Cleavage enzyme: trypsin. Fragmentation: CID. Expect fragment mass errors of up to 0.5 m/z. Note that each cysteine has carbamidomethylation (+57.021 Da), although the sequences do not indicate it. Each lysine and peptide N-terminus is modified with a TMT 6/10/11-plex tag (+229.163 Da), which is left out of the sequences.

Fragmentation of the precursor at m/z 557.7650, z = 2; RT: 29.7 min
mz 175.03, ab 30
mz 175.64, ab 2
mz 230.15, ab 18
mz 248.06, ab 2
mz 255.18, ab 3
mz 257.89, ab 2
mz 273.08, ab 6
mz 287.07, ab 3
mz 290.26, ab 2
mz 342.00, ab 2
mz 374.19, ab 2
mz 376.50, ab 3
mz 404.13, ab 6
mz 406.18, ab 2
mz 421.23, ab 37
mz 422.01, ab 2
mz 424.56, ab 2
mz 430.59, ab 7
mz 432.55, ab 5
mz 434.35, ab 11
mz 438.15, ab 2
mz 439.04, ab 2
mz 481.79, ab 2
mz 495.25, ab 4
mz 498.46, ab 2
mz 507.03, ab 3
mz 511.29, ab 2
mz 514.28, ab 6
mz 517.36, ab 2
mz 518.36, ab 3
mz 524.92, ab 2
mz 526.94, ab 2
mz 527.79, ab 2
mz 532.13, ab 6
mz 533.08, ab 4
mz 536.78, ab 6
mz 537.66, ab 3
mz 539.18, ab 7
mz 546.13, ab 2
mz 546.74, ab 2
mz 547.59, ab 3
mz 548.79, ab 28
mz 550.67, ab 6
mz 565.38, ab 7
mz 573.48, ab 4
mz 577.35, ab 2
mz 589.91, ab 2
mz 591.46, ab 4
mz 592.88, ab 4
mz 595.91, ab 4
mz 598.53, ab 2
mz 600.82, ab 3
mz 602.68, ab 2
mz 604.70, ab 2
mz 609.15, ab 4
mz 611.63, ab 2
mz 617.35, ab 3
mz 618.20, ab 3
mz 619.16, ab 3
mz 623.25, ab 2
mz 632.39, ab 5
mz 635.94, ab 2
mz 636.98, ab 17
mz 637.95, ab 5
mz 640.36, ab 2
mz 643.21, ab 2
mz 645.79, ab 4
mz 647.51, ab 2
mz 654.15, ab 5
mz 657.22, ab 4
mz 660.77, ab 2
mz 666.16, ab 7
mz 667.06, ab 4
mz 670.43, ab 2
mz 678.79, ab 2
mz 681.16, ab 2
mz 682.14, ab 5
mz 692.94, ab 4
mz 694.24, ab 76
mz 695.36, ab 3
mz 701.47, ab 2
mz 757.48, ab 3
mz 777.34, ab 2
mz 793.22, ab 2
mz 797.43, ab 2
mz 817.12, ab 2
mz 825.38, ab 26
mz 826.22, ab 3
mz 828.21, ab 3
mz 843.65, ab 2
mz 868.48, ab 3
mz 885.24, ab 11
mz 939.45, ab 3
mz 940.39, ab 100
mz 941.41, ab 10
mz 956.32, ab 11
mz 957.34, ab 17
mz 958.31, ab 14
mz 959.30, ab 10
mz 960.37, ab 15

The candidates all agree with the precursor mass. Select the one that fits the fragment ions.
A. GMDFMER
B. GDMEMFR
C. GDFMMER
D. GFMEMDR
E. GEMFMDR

Result: D, GFMEMDR.

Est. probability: 0.98
What each peak is:
175.03: y1
287.07: b1
404.13: y3-NH3
421.23: y3
434.35: b2
548.79: precursor-H2O^2+
565.38: b3
694.24: b4
695.36: b4 isotope
825.38: b5
826.22: b5 isotope
940.39: b6
941.41: b6 isotope